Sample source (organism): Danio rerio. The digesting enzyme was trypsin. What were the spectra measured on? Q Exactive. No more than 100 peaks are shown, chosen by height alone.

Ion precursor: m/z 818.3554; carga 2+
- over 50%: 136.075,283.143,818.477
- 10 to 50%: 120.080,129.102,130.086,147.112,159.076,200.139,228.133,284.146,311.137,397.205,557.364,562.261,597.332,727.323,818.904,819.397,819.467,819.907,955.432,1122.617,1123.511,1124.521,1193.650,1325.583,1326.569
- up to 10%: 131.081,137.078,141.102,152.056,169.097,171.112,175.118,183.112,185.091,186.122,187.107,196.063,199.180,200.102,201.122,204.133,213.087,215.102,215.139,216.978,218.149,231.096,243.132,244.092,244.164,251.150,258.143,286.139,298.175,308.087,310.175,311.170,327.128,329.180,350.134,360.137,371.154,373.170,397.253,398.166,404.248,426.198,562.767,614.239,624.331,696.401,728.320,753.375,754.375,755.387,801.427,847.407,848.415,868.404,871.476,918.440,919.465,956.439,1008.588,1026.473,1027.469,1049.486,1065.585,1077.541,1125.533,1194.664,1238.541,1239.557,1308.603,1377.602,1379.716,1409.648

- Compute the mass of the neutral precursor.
  1634.696 Da, i.e. (m/z − 1.00728) × 2.

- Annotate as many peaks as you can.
  120.080 (imm. F), 129.102 (y1-18), 130.086 (y1-17), 131.081 (int(AS-28)), 136.075 (imm. Y), 137.078 (imm. Y isotope), 141.102 (int(PA-28)), 147.112 (y1), 159.076 (int(AS)), 169.097 (int(PA)), 183.112 (int(IS-18)), 185.091 (int(DP-28)), 200.139 (int(NI-28)), 201.122 (int(IS)), 213.087 (int(DP)), 228.133 (int(NI)), 244.092 (int(EN)), 283.143 (a2), 284.146 (a2 isotope), 310.175 (y2), 311.137 (b2), 350.134 (int(FSD)), 371.154 (int(SDPA)), 397.205 (y3), 398.166 (b3), 426.198 (y7-17^2+), 562.261 (y10^2+), 562.767 (y10^2+ isotope), 614.239 (int(PASDEN)), 624.331 (y5), 753.375 (y6), 754.375 (y6 isotope), 868.404 (y7), 955.432 (y8), 956.439 (y8 isotope), 1026.473 (y9), 1027.469 (y9 isotope), 1123.511 (y10), 1124.521 (y10 isotope), 1125.533 (y10 2nd isotope), 1238.541 (y11), 1325.583 (y12)

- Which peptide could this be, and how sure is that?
    YFSDPASDENISYK 0.90

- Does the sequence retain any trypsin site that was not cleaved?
  There are none.

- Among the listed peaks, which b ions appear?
  b2 and b3.

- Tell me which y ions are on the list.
  y1, y2, y3, y5, y6, y7, y8, y9, y10, y11 and y12.